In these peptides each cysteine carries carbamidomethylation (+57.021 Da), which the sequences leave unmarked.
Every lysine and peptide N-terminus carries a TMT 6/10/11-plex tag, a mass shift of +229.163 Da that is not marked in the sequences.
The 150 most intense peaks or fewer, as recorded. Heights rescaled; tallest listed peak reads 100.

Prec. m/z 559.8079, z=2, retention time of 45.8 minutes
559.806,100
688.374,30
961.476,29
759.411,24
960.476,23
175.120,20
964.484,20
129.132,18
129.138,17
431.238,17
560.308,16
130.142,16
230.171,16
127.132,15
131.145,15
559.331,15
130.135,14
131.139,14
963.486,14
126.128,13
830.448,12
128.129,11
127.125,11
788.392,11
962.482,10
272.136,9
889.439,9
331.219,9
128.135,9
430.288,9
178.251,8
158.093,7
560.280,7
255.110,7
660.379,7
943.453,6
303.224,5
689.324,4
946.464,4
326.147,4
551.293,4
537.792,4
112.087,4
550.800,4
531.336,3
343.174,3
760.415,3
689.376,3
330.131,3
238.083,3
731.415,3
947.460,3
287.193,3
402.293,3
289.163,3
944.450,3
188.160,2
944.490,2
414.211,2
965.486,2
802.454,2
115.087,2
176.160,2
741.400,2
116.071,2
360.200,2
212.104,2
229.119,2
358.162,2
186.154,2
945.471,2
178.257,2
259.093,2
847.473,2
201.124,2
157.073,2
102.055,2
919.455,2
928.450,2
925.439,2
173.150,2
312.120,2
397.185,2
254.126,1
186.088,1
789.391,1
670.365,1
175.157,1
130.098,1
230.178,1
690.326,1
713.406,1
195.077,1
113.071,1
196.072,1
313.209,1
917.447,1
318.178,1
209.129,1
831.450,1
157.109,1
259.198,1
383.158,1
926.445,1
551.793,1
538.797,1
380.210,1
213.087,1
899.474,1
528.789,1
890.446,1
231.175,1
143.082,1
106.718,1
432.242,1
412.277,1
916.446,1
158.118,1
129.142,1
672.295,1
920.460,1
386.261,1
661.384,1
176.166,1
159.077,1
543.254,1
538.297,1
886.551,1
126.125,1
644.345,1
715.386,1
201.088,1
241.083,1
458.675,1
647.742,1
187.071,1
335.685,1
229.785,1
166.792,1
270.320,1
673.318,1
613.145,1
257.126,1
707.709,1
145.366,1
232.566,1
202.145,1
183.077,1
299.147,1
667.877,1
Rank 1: TVEEAANR, probability 99%
PTMs: only the fixed ones
Elemental formula: C43[13C]4H80N13[15N]O17
Calculated monoisotopic mass: 1117.5930 Da
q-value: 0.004
Precursor neutral mass: 1117.601 Da
Identified fragments: E immonium (102.055), R-NH3 immonium (112.087), internal AA-CO (115.087), reporter (126.125), reporter (126.128), reporter (127.125), reporter (127.132), reporter (128.129), reporter (128.135), reporter (129.132), reporter (129.138), reporter (129.142), reporter (130.135), reporter (130.142), reporter (131.139), reporter (131.145), internal AA (143.082), y1-H2O (157.109), y1-NH3 (158.093), y1 (175.120), internal EA-H2O (183.077), internal AN (186.088), internal EA (201.088), internal VE-CO (201.124), internal VE (229.119), whole tag (230.171), whole tag iso1 (231.175), internal EE-H2O (241.083), internal AAN (257.126), internal EE (259.093), y2-NH3 (272.136), y2 (289.163), a1 (303.224), internal EEA-H2O (312.120), internal EEA (330.131), b1 (331.219), y3-NH3 (343.174), internal VEE (358.162), y3 (360.200), a2 (402.293), b2-H2O (412.277), y4-NH3 (414.211), b2 (430.288), y4 (431.238), y4 iso1 (432.242), a3 (531.336), y5-NH3 (543.254), p-H2O^2 (550.800), p-NH3^2 (551.293), p-NH3^2 iso1 (551.793), p^2 (559.806), p^2 iso1 (560.308), a4 (660.379), a4 iso1 (661.384), b4-H2O (670.365), y6-NH3 (672.295), b4 (688.374), y6 (689.324), b4 iso1 (689.376), y6 iso1 (690.326), a5 (731.415), b5-H2O (741.400), b5 (759.411), b5 iso1 (760.415), y7 (788.392), y7 iso1 (789.391), a6 (802.454), b6 (830.448), b6 iso1 (831.450), b7 (944.490)

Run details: Material from Desulfitobacterium hafniense DCB-2 was analysed. Experimental condition: strain: DCB-2; material: cells; extract: OFF-Gel peptide fraction; fraction: 02. The peptides come from proteins digested with trypsin. MS instrument: Orbitrap Fusion Lumos | fragmentation: HCD.